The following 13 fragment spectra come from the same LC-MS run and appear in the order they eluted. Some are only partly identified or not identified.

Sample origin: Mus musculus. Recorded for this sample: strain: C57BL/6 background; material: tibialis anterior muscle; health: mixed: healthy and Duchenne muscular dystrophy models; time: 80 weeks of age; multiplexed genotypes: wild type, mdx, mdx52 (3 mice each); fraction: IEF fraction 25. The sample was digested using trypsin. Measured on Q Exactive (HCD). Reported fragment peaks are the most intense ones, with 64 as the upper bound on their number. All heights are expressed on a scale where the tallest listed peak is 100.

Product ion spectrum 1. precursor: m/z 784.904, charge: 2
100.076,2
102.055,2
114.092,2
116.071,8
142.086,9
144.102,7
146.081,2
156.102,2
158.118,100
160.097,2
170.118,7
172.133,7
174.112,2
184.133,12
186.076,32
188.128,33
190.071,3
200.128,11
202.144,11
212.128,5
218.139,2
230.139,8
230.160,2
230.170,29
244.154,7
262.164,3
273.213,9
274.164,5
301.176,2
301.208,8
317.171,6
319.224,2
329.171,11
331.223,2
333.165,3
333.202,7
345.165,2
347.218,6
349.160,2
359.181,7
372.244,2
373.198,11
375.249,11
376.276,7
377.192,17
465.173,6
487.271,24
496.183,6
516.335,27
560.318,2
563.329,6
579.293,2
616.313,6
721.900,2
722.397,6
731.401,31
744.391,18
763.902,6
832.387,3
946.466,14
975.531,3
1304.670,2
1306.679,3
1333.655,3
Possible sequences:
  (tmt)-AADESERGM(ox)K(tmt) at M+1: tentative
Assigned peaks:
102.06: immonium E
230.17: whole tag
273.21: a1
301.21: b1
372.24: b2
376.28: y1
487.27: b3
516.34: y3-CH4SO
616.31: b4
832.39: b6

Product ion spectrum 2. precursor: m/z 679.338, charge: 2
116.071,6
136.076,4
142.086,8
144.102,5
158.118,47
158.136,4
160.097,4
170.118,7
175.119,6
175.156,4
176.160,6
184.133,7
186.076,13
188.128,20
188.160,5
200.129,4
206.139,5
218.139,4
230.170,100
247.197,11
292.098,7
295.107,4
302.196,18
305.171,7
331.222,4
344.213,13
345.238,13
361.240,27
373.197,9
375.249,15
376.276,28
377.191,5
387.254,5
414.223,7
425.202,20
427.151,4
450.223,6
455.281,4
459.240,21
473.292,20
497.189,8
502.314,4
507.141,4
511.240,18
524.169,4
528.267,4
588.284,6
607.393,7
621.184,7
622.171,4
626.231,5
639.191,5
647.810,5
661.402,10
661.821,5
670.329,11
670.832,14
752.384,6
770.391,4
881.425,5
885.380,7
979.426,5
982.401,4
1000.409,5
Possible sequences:
  (tmt)-NDEELNK(tmt) plus a calcium ion in place of two protons (+37.947 Da), site not determined: fairly confident
Assigned peaks:
230.17: whole tag
344.21: b1
376.28: y1
377.19: y4-NH3^2+
450.22: y5^2+
459.24: b2
473.29: y2-NH3
524.17: int EE(ca)LN
588.28: b3
670.33: precursor-H2O^2+
670.83: precursor-H2O^2+ iso1
752.38: y4-H2O
770.39: y4
881.43: y5-H2O
982.40: b6

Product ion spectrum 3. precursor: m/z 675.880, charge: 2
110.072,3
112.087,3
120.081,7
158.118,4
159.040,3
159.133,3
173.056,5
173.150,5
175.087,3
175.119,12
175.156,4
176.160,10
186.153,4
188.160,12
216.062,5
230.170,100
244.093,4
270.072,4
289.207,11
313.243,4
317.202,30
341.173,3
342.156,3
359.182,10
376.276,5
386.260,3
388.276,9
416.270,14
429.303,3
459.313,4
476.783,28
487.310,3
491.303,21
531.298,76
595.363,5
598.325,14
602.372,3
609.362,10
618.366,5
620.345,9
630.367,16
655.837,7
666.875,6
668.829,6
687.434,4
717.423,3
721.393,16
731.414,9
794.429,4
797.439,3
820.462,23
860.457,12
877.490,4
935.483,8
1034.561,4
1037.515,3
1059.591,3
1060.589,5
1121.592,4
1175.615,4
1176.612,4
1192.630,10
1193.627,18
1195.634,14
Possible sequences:
  (tmt)-SVDVTEK(tmt)D: confident
Calculated monoisotopic mass: 1349.7444 Da | Source protein: Titin (Ttn, A2ASS6) | Organism: Mus musculus
Assigned peaks:
230.17: whole tag
289.21: a1
317.20: b1
388.28: a2
416.27: b2
459.31: int EK(tmt)-CO
487.31: int EK(tmt)
491.30: y2
531.30: b3
602.37: a4
609.36: b7^2+
620.35: y3
630.37: b4
666.88: precursor-H2O^2+
721.39: y4
731.41: b5
820.46: y5
860.46: b6
935.48: y6
1034.56: y7

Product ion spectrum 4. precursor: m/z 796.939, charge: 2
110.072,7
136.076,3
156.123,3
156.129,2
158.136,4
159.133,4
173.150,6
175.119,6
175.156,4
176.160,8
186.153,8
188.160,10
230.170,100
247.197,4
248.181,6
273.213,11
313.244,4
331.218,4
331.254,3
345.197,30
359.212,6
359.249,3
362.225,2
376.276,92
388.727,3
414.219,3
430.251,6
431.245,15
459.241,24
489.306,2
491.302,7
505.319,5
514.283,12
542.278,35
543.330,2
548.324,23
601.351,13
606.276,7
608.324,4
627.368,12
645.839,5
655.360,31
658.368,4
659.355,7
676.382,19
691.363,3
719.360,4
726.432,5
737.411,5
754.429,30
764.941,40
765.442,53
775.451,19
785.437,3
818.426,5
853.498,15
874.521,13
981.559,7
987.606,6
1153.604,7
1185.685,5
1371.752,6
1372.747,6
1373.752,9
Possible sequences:
  (tmt)-N(deam)NM(ox)IVVQGDK(tmt): confident
Calculated monoisotopic mass: 1591.8645 Da | Source protein: Titin (Ttn, A2ASS6) | Organism: Mus musculus
Assigned peaks:
230.17: whole tag
345.20: b1
359.25: y1-NH3
376.28: y1
431.25: a2
459.24: b2
491.30: y2
542.28: b3-CH4SO
548.32: y3
606.28: b3
655.36: b4-CH4SO
658.37: y4-H2O
659.36: y4-NH3
676.38: y4
691.36: a4
719.36: b4
754.43: b5-CH4SO
764.94: precursor-CH4SO^2+
765.44: precursor-CH4SO^2+ iso1
775.45: y5
818.43: b5
853.50: b6-CH4SO
874.52: y6
981.56: b7-CH4SO
987.61: y7
1153.60: b9-CH4SO

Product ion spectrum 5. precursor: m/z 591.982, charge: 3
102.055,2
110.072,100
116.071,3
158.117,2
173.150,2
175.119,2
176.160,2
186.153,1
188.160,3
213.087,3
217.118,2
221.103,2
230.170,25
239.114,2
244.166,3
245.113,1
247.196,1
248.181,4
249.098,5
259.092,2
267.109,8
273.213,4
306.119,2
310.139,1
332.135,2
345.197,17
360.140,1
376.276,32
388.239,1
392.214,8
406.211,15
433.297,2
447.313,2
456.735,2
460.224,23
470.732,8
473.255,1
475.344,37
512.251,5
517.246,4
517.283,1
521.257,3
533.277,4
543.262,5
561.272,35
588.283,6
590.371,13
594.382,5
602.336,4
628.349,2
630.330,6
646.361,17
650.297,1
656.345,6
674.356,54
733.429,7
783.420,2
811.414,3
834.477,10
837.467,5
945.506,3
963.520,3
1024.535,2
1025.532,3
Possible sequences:
  (tmt)-DDTLHETE(me)DVK(tmt): fairly confident
Calculated monoisotopic mass: 1772.9198 Da | Source protein: Cytochrome b-c1 complex subunit 7 (Uqcrb, Q9D855) | Organism: Mus musculus
Assigned peaks:
102.06: immonium E
110.07: immonium H
217.12: int TE(me)-CO
230.17: whole tag
239.11: int HE-CO
245.11: int TE(me)
249.10: int HE-H2O
259.09: int E(me)D
267.11: int HE
345.20: b1
360.14: int TE(me)D
376.28: y1
406.21: b5^2+
460.22: b2
470.73: b6^2+
473.26: y6-H2O^2+
475.34: y2
512.25: b7-H2O^2+
521.26: b7^2+
533.28: a3
543.26: b3-H2O
561.27: b3
590.37: y3
646.36: a4
650.30: b9^2+
656.35: b4-H2O
674.36: b4
733.43: y4
783.42: a5
811.41: b5
834.48: y5
945.51: y6-H2O
963.52: y6

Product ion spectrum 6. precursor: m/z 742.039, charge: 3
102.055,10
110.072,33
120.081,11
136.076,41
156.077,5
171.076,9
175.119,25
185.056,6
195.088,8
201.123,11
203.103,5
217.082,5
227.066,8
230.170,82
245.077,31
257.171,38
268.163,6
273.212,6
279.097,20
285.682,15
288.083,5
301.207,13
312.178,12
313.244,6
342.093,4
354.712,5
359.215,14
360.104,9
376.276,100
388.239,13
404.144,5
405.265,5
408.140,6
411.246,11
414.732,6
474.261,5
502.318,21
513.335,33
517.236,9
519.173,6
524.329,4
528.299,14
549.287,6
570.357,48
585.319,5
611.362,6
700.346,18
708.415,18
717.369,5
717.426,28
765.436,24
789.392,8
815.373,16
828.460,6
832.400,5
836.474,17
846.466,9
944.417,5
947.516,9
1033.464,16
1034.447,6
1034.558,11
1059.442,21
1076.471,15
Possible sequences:
  (tmt)-ASRGDDEDISTEFGHK(tmt) at M+2: fairly confident
Calculated monoisotopic mass: 2221.1017 Da | Source protein: Histidine-rich calcium-binding protein (Hrc, Q9WVE4) | Organism: Mus musculus
Assigned peaks:
102.06: immonium E
110.07: immonium H
120.08: immonium F
195.09: int GH
201.12: int IS
217.08: int DE-CO
227.07: int DE-H2O
230.17: whole tag
245.08: int DE
257.17: y2^2+
273.21: a1
285.68: y3^2+
288.08: int GDD
301.21: b1
342.09: int DDE-H2O
359.22: y4^2+
360.10: int DDE
376.28: y1
388.24: b2
414.73: y5-H2O^2+
474.26: y6^2+
513.34: y2
570.36: y3
717.43: y4
828.46: y5-H2O
846.47: y5
947.52: y6

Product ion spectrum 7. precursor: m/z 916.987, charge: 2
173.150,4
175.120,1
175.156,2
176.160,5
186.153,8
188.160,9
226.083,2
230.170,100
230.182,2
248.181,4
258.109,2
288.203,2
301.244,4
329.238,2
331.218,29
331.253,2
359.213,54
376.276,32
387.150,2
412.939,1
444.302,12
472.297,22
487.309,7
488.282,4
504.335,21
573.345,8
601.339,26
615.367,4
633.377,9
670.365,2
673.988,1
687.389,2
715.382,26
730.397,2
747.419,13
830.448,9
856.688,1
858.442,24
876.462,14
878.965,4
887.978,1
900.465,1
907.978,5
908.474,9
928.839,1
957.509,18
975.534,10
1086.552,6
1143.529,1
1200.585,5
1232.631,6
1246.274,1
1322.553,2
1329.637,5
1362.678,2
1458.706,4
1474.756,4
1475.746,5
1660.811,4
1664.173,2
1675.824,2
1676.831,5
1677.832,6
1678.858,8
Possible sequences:
  (tmt)-ELENE(me)VENEQK(tmt): fairly confident
Calculated monoisotopic mass: 1831.9569 Da
Assigned peaks:
230.17: whole tag
258.11: int NE(me)
331.22: a1
359.21: b1
376.28: y1
387.15: int ENE(me)
444.30: a2
472.30: b2
487.31: y2-NH3
504.34: y2
573.35: a3
601.34: b3
615.37: y3-H2O
633.38: y3
687.39: a4
715.38: b4
730.40: y4-NH3
747.42: y4
830.45: a5
858.44: b5
876.46: y5
907.98: precursor-H2O^2+
908.47: precursor-NH3^2+
957.51: b6
975.53: y6
1086.55: b7
1200.59: b8
1232.63: y8
1329.64: b9
1474.76: y10

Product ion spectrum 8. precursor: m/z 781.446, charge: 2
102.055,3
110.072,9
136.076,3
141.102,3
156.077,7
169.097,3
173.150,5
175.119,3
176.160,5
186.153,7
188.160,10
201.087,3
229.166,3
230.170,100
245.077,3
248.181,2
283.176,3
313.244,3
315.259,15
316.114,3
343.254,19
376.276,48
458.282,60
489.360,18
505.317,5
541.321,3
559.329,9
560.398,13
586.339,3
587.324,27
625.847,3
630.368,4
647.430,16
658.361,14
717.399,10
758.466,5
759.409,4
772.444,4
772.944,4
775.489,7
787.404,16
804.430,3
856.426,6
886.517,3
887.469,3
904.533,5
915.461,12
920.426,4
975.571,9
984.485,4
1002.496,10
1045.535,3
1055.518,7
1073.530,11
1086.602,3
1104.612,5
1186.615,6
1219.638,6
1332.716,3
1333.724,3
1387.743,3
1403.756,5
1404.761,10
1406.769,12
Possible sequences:
  (tmt)-LDEAEQSALK(tmt): leaning
Assigned peaks:
102.06: immonium E
201.09: int EA
230.17: whole tag
245.08: int DE
315.26: a1
316.11: int DEA
343.25: b1
376.28: y1
458.28: b2
489.36: y2
559.33: a3
560.40: y3
587.32: b3
630.37: a4
647.43: y4
658.36: b4
758.47: y5-NH3
759.41: a5
772.44: precursor-H2O^2+
772.94: precursor-H2O^2+ iso1
775.49: y5
787.40: b5
886.52: y6-H2O
887.47: a6
904.53: y6
915.46: b6
975.57: y7
984.49: b7-H2O
1002.50: b7
1045.54: a8
1055.52: b8-H2O
1073.53: b8
1086.60: y8-H2O
1104.61: y8
1186.62: b9
1219.64: y9

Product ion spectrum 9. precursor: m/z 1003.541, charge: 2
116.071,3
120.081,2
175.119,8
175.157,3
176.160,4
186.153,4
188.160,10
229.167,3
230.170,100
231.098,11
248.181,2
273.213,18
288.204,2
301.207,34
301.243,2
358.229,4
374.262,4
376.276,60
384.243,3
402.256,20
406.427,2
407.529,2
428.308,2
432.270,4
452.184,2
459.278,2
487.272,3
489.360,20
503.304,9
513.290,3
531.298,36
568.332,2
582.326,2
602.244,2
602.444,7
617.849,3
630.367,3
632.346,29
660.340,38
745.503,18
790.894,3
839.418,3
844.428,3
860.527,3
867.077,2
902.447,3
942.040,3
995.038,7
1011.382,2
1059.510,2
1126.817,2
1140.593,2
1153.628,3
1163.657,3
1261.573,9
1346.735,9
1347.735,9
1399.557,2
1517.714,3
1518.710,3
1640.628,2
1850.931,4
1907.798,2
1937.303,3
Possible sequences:
  (tmt)-ATEEPSGTGSDE(me)LIK(tmt): fairly confident
Calculated monoisotopic mass: 2005.0621 Da | Source protein: Caveolae-associated protein 1 (Cavin1, O54724) | Organism: Mus musculus
Assigned peaks:
230.17: whole tag
231.10: int TE
273.21: a1
301.21: b1
374.26: a2
376.28: y1
384.24: b2-H2O
402.26: b2
489.36: y2
503.30: a3
513.29: b3-H2O
531.30: b3
602.44: y3
632.35: a4
660.34: b4
745.50: y4
844.43: b6
860.53: y5
1059.51: b9
1261.57: b11
1346.74: y11
1347.74: y11 iso1
1517.71: b13
1518.71: b13 iso1

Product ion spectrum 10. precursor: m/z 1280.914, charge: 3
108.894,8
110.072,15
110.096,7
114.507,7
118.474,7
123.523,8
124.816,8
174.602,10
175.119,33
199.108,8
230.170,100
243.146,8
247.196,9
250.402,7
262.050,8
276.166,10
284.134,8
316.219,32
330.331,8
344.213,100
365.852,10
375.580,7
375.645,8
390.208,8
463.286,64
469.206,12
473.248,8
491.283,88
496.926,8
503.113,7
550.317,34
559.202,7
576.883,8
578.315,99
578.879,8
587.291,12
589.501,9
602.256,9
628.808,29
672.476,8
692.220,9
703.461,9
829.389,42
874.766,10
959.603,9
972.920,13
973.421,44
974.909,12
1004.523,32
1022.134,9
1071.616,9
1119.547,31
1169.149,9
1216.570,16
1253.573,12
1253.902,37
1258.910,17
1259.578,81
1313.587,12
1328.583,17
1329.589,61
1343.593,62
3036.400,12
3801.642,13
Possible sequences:
  (tmt)-NFSPLTDDHLFQADRENSDSSNPENQNM(ox)NTR at M+2: leaning
  (tmt)-NFSPLTDDHLFQADRENSDSSNP(ox)ENQNMNTR at M+2: doubtful
Too few site-determining ions to place the modification firmly.
Source protein: Protein phosphatase 1 regulatory subunit 3A (Ppp1r3a, Q99MR9) | Organism: Mus musculus
Assigned peaks (first sequence):
110.07: immonium H
175.12: y1
230.17: whole tag
276.17: y2
316.22: a1
344.21: b1
390.21: y3
463.29: a2
469.21: int PENQ
473.25: y4-CH4SO
491.28: b2
550.32: a3
578.32: b3
587.29: y5-CH4SO
628.81: b9^2+
829.39: y7-CH4SO
1004.52: b7
1119.55: b8
1216.57: b19^2+
1258.91: precursor-CH4SO^3+
1343.59: y12-CH4SO

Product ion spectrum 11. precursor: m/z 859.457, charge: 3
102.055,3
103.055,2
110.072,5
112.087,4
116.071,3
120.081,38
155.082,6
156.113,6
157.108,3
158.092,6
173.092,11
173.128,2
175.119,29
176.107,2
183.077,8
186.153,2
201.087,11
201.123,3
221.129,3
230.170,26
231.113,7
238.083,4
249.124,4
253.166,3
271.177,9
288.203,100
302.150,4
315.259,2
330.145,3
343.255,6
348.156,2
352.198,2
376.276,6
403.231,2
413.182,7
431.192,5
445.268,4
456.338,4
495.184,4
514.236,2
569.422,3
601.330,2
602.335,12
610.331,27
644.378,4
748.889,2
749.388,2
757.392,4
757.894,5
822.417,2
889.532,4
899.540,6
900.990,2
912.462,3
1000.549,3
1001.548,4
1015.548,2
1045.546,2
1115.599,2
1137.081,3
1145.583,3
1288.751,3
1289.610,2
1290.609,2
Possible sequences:
  EAFTVIDQNRDGIIDK(tmt)EDLR: fairly confident
Calculated monoisotopic mass: 2575.3445 Da
Assigned peaks:
102.06: a1
112.09: immonium R-NH3
120.08: immonium F
157.11: y1-H2O
158.09: y1-NH3
173.09: a2
173.13: int TV-CO
175.12: y1
183.08: b2-H2O
201.09: b2
201.12: int TV
221.13: int FT-CO
230.17: whole tag
231.11: int FT-H2O
249.12: int FT
271.18: y2-NH3
288.20: y2
330.15: b3-H2O
348.16: b3
403.23: y3
431.19: b4-H2O
445.27: y5^2+
514.24: int DQNR
602.34: int DK(tmt)E
644.38: y9^2+
889.53: y5
900.99: y13^2+
1289.61: b11
1290.61: b11 iso1

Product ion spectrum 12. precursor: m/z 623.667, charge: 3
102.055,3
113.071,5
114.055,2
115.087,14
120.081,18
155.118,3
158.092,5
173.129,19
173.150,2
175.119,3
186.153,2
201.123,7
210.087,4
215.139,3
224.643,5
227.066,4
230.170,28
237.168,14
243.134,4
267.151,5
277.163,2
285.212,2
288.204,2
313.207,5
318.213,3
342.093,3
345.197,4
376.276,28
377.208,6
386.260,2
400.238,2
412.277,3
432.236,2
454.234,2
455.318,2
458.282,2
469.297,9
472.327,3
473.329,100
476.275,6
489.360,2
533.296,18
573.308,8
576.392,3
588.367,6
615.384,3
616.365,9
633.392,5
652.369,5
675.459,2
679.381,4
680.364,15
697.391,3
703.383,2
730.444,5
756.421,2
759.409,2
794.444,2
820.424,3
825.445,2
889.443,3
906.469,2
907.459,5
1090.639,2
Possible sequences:
  (tmt)-M(ox)VGFRSLEDDPK(tmt) at M+1: fairly confident
Calculated monoisotopic mass: 1866.9915 Da | Source protein: Nebulin (Neb, A0A571BF58) | Organism: Mus musculus
Assigned peaks:
102.06: immonium E
120.08: immonium F
173.13: int SL-CO
201.12: int SL
215.14: int LE-CO
230.17: whole tag
237.17: y2^2+
243.13: int LE
376.28: y1
377.21: b1
412.28: b2-CH4SO
455.32: y2-H2O
469.30: b3-CH4SO
473.33: y2
476.28: b2
533.30: b3
616.37: b4-CH4SO
652.37: a4
680.36: b4
703.38: y4
906.47: b6-NH3

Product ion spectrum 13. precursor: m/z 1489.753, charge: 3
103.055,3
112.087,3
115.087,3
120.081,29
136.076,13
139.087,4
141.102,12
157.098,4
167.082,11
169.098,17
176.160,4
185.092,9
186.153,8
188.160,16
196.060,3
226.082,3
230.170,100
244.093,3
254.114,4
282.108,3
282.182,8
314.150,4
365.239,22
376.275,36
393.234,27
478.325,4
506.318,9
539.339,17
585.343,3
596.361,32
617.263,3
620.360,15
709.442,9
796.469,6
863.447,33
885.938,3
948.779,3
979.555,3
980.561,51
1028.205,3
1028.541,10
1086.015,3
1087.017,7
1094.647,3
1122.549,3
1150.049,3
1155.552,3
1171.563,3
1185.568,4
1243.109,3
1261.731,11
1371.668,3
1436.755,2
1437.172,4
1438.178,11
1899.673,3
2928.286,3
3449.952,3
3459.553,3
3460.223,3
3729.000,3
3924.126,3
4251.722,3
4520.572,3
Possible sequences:
  (tmt)-YLNQDYETLRNEC(cam)LEAGALFQDPSFPALPSSLGYK(tmt) at M+2: fairly confident
Calculated monoisotopic mass: 4464.2353 Da | Source protein: Calpain-2 catalytic subunit (Capn2, O08529) | Organism: Mus musculus
Assigned peaks:
112.09: immonium R-NH3
120.08: immonium F
136.08: immonium Y
141.10: int PA-CO
157.10: int PS-CO
167.08: int PS-H2O
169.10: int PA
185.09: int PS
230.17: whole tag
244.09: int QD
282.18: int PAL
365.24: a1
376.28: y1
393.23: b1
478.33: a2
506.32: b2
539.34: y2
596.36: y3
620.36: b3
709.44: y4
796.47: y5
863.45: b5
980.56: y7
1086.02: b15^2+
1150.05: b17^2+
1155.55: b7
1185.57: b18^2+
1261.73: y10
1437.17: b22^2+